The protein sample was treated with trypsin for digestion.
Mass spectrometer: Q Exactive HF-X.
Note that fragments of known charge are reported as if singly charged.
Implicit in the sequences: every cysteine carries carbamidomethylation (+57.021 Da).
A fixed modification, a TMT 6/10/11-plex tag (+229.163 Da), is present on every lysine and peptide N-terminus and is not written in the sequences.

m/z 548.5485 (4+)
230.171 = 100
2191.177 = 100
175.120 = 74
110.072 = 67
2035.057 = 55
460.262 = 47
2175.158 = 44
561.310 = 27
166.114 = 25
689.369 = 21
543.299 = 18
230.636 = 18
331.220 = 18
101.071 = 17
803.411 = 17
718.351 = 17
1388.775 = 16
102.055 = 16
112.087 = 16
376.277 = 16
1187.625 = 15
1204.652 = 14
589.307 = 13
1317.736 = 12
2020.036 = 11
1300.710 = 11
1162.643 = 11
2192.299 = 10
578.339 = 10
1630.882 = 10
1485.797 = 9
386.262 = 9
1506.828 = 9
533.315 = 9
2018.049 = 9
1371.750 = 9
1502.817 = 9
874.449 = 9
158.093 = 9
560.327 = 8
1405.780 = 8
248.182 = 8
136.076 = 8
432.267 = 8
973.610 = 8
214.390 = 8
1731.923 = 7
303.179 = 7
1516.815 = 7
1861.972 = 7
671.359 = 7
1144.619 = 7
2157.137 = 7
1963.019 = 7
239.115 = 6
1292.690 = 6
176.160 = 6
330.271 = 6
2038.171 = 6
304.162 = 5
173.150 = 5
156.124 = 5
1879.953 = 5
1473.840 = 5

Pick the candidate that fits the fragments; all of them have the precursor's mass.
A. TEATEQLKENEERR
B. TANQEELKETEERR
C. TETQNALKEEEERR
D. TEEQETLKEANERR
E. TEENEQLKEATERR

The answer is TETQNALKEEEERR, option C. b and y ions matched to peaks: 7 for A, 7 for B, 18 for C, 7 for D and 9 for E.

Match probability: 99%
Assignments:
175.120 → y_1
166.114 → y_2^2
230.636 → y_3^2
589.307 → y_4
718.351 → y_5
1204.652 → y_7
1317.736 → y_8
1388.775 → y_9
1502.817 → y_10
1630.882 → y_11
331.220 → b_1
460.262 → b_2
561.310 → b_3
689.369 → b_4
803.411 → b_5
874.449 → b_6
1473.840 → b_9
1731.923 → b_11
158.093 → y_1-NH3
1187.625 → y_7-NH3
1300.710 → y_8-NH3
1371.750 → y_9-NH3
1485.797 → y_10-NH3
543.299 → b_3-H2O
671.359 → b_4-H2O
432.267 → a_2
533.315 → a_3
2191.177 → precursor
101.071 → Q immonium
102.055 → E immonium
112.087 → R-NH3 immonium
230.171 → tag ion